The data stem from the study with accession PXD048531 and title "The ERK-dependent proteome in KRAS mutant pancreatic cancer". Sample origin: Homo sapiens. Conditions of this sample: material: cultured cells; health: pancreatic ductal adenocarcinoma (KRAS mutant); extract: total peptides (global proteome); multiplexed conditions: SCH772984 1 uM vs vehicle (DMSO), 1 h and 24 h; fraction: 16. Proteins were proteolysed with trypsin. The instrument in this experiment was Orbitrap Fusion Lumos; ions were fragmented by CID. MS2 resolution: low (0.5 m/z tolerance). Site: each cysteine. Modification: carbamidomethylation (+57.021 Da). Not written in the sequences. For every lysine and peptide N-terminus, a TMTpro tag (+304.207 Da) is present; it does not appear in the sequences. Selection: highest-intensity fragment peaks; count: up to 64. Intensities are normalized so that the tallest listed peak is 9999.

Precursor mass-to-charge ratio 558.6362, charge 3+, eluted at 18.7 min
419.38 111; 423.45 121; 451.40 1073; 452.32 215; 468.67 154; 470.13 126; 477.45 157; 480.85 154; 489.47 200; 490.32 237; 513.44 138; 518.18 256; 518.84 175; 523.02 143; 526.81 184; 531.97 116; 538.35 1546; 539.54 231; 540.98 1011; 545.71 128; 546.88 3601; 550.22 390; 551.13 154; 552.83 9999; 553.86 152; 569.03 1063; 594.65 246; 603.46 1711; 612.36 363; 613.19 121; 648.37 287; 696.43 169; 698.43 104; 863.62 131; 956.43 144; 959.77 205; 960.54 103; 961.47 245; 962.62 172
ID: GGAGTSQDGTSK [0.99]
PTMs: only the fixed ones
Formula: C56[13C]14H118N16[15N]4O26
Calculated monoisotopic mass: 1672.8877 Da
Precursor error: -0.6 ppm
Bonds covered: 5 of 11
From protein: Nuclear RNA export factor 1 (NXF1, Q9UBU9)
Precursor neutral mass: 1672.887 Da
Labelled peaks: 451.40: y1, 452.32: y1 13C, 490.32: b3, 518.18: b9++, 538.35: y2, 539.54: y2 13C, 552.83: precursor-H2O+++, 569.03: b10++, 603.46: b11-H2O++, 612.36: b11++, 648.37: b5, 961.47: b8-NH3, 962.62: b8-NH3 13C